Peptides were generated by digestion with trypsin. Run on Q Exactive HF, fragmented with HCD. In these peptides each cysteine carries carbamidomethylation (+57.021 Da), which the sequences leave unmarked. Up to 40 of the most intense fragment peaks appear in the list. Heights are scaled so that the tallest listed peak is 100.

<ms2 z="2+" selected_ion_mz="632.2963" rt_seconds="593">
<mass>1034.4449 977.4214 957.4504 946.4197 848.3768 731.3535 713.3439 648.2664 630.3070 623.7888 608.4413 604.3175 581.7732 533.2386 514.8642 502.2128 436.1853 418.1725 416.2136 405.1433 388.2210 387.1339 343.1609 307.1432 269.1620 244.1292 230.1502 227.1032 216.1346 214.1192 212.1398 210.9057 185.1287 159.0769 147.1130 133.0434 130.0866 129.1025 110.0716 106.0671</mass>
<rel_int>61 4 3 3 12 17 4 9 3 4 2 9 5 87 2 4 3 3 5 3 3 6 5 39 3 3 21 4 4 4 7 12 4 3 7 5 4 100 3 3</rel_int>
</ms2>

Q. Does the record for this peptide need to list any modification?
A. The answer is no.

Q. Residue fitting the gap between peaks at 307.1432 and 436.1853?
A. The observed gap, 129.0421, agrees with the residue mass of glutamate (E), 129.0426.

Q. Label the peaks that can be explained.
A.
147.1130 y1
307.1432 y2
436.1853 y3
533.2386 y4
648.2664 y5
848.3768 y7
977.4214 y8
1034.4449 y9
581.7732 y10(2+)
230.1502 b2
416.2136 b4
731.3535 b7
957.4504 b9
129.1025 y1-H2O
130.0866 y1-NH3
418.1725 y3-H2O
212.1398 b2-H2O
269.1620 b3-H2O
713.3439 b7-H2O
388.2210 a4
623.7888 precursor-NH3(2+)
227.1032 PE internal
387.1339 PEC internal
133.0434 immonium C(cam)

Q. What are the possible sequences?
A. TKGESIDPECK (fairly high)

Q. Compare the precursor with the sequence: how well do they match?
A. Calculation gives m/z 632.2979, hence an error of -2.5 ppm.

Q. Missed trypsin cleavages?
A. 1, on the C-terminal side of K2.

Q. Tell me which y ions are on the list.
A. y1, y2, y3, y4, y5, y7, y8, y9 and y10.